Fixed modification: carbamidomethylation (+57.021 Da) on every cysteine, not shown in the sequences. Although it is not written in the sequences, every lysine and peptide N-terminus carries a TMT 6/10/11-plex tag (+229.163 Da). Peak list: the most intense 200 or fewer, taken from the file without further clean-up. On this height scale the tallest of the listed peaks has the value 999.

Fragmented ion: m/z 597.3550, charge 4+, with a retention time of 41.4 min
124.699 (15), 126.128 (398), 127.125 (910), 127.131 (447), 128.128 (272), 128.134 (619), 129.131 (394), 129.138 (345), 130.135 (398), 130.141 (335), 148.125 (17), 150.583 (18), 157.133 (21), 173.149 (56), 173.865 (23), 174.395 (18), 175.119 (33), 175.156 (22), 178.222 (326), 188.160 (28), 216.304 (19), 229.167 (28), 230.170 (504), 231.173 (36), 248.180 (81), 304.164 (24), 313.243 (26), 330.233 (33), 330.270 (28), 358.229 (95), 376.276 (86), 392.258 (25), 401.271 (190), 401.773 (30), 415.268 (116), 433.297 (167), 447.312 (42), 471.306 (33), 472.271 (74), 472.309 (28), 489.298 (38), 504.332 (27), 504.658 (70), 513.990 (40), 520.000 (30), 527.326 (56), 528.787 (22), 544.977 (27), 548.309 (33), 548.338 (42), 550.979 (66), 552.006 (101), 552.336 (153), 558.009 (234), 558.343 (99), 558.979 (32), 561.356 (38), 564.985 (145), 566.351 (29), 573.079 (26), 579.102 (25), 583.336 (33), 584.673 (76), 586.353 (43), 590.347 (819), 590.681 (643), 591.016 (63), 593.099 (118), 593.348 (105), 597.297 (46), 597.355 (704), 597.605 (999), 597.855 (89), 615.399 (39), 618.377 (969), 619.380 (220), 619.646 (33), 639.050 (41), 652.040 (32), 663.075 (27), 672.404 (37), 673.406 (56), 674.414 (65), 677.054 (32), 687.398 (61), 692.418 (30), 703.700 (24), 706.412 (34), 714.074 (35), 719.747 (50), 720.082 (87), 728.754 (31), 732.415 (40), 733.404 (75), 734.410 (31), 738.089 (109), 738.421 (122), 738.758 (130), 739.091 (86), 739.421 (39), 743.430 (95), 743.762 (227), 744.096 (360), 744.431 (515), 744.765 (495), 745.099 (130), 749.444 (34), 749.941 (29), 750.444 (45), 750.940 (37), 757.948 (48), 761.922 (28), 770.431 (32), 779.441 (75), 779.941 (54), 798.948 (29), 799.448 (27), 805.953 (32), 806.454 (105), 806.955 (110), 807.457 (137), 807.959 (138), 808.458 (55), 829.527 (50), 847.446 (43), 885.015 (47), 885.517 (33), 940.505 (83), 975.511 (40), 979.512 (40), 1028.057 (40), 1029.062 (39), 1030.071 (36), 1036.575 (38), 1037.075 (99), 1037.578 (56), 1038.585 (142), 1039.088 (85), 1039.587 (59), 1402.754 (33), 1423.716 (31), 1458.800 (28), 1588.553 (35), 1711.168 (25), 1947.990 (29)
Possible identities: {"QNKPQKQNDGQGK": 0.99}
Mods: only the fixed ones
Molecular formula: C91[13C]16H180N26[15N]4O30
Monoisotopic mass: 2385.3900 Da
Precursor error: +0.4 ppm
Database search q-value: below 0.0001
Taxon: Mus musculus
Residues the ladder does not order: P4-K6
Peak assignments: 376.28 y1, 433.30 y2, 561.36 y3, 618.38 y4, 733.40 y5, 847.45 y6, 975.51 y7, 779.44 y10^2, 639.05 y11^3, 358.23 b1, 472.27 b2, 829.53 b3, 415.27 b3^2, 471.31 b6^3, 513.99 b7^3, 552.01 b8^3, 885.02 b9^2, 590.35 b9^3, 652.04 b11^3, 770.43 y10-H2O^2, 330.23 a1, 593.10 p-NH3^4, 597.36 p^4, 940.51 int PQKQND, 230.17 tag ion, 126.13 tag reporter, 127.13 tag reporter, 127.13 tag reporter, 128.13 tag reporter, 128.13 tag reporter, 129.13 tag reporter, 129.14 tag reporter, 130.14 tag reporter, 130.14 tag reporter, 231.17 tag ion M+1, 552.34 b8^3 M+1, 590.68 b9^3 M+1, 591.02 b9^3 M+2, 593.35 p-NH3^4 M+1, 597.61 p^4 M+1, 597.86 p^4 M+2, 619.38 y4 M+1, 734.41 y5 M+1, 779.94 y10^2 M+1, 885.52 b9^2 M+1

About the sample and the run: Derived from Mus musculus. Conditions of this sample: strain: mouse embryonic fibroblasts; material: cells; medium: 25 mM glucose medium; extract: Fe-NTA phosphopeptide enrichment; mixed genotypes: IRE1 knockout and IRE1 knockout with IRE1-HA re-expression. Digestion protease: trypsin. Which instrument and fragmentation? Orbitrap Fusion Lumos and HCD.